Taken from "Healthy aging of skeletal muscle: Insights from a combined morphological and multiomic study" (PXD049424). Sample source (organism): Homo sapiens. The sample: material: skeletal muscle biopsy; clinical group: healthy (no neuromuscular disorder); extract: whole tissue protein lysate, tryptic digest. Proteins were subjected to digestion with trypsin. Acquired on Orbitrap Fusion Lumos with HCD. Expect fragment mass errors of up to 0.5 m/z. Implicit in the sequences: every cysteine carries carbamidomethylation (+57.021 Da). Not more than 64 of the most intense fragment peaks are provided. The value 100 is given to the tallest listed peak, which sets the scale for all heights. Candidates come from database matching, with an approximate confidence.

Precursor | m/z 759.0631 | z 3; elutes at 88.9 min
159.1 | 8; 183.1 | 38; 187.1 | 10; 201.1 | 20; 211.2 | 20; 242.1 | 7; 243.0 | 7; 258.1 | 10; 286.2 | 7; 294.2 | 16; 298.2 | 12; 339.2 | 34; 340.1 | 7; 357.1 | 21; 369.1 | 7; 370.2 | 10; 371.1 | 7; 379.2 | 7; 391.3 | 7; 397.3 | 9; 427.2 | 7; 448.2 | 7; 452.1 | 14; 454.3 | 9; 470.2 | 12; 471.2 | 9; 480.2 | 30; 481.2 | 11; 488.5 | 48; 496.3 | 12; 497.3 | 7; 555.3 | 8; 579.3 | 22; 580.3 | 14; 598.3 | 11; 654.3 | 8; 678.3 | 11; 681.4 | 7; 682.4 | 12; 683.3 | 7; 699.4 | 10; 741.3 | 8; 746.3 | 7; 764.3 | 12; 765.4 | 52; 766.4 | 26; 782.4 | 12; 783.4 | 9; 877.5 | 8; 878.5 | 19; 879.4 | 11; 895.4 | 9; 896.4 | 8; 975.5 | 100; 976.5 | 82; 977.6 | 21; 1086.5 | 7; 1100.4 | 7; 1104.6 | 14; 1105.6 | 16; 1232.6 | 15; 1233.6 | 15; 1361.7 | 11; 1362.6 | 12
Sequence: EVQLQTTIEGAEPISVVWFK selected as M+1
Reliability: 0.70
Also possible: none
Observed mass: 2274.167 Da (M+1 peak)
Peak assignments:
159.1 | 8 <imm(W)>; 183.1 | 38 <none>; 187.1 | 10 <none>; 201.1 | 20 <a2>; 211.2 | 20 <none>; 242.1 | 7 <none>; 243.0 | 7 <none>; 258.1 | 10 <none>; 286.2 | 7 <none>; 294.2 | 16 <y2>; 298.2 | 12 <none>; 339.2 | 34 <b3-18>; 340.1 | 7 <none>; 357.1 | 21 <b3>; 369.1 | 7 <none>; 370.2 | 10 <none>; 371.1 | 7 <none>; 379.2 | 7 <none>; 391.3 | 7 <none>; 397.3 | 9 <none>; 427.2 | 7 <none>; 448.2 | 7 <none>; 452.1 | 14 <b4-18>; 454.3 | 9 <none>; 470.2 | 12 <b4>; 471.2 | 9 <none>; 480.2 | 30 <y3>; 481.2 | 11 <y3 M+1>; 488.5 | 48 <y8^2>; 496.3 | 12 <none>; 497.3 | 7 <none>; 555.3 | 8 <none>; 579.3 | 22 <y4>; 580.3 | 14 <none>; 598.3 | 11 <b5>; 654.3 | 8 <none>; 678.3 | 11 <y5>; 681.4 | 7 <none>; 682.4 | 12 <b6-17>; 683.3 | 7 <b6-17 M+1>; 699.4 | 10 <b6>; 741.3 | 8 <none>; 746.3 | 7 <b14-18^2>; 764.3 | 12 <none>; 765.4 | 52 <y6>; 766.4 | 26 <y6 M+1>; 782.4 | 12 <b7-18>; 783.4 | 9 <none>; 877.5 | 8 <none>; 878.5 | 19 <y7>; 879.4 | 11 <y7 M+1>; 895.4 | 9 <b8-18>; 896.4 | 8 <none>; 975.5 | 100 <y8>; 976.5 | 82 <none>; 977.6 | 21 <none>; 1086.5 | 7 <y9-18>; 1100.4 | 7 <none>; 1104.6 | 14 <y9>; 1105.6 | 16 <none>; 1232.6 | 15 <y11>; 1233.6 | 15 <y11 M+1>; 1361.7 | 11 <y12>; 1362.6 | 12 <none>